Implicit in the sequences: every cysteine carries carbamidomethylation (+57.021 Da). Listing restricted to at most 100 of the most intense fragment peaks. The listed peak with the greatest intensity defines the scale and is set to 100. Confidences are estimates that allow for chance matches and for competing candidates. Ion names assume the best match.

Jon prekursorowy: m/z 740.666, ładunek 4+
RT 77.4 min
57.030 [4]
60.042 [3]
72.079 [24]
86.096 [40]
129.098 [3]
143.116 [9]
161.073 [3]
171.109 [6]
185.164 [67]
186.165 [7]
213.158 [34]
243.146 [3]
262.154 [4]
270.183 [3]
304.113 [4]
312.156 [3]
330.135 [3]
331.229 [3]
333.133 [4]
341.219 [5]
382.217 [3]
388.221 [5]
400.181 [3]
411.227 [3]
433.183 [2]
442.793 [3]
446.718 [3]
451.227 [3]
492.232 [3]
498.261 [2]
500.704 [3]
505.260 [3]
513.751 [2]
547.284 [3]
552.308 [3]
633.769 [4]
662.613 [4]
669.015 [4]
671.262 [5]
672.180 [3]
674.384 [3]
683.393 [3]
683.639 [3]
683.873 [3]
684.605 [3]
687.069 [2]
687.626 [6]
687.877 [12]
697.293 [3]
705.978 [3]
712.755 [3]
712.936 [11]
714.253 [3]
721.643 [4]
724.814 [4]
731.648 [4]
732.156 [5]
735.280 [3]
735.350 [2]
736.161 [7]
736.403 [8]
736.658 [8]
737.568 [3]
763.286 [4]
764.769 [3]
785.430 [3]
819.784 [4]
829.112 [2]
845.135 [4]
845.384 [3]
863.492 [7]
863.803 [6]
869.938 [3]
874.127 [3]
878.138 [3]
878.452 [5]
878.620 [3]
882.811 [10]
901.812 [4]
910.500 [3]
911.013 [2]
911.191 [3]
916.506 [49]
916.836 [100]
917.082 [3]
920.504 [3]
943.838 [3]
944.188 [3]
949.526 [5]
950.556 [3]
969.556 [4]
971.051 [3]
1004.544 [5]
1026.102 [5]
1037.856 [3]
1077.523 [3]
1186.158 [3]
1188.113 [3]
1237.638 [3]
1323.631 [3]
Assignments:
imm(V)	72.08
imm(L/I)	86.10
a_2	185.16
b_2	213.16
NK internal	243.15
y_7++	388.22
b_9-NH3++	446.72
y_6	674.38
y_25++++	687.63
y_25++++ iso1	687.88
y_13++	712.94
prec-H2O++++	736.16
prec-NH3++++	736.40
prec-NH3++++ iso1	736.66
b_23+++	819.78
y_15++	863.49
y_23+++	863.80
y_24+++	882.81
y_16-H2O++	911.01
y_25+++	916.51
y_25+++ iso1	916.84
y_26+++	949.53
y_17++	969.56
y_18++	1026.10
Shortlist: {"LVTGGTENHLVLWDLRPLGLTGNKVEK": "90%"}
Formula: C133H219N37O39
Theoretical neutral mass: 2958.6291 Da
Cleavages seen: 11 of 26
Protein: Serine hydroxymethyltransferase (L484_026837, W9RUJ2)
Measured neutral mass: 2958.635 Da
Order taken from the database: G5-H9, V11-L12, W13-D14, L15-L20, G22-N23, K24-K27

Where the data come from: This sample is of Morus alba origin. Sample details: material: suspension culture cells; extract: total protein, phenol extraction, tryptic digest; time: 24 h. Protease: trypsin. Fragmentation was carried out by CID, with 6550 iFunnel Q-TOF LC/MS as the instrument.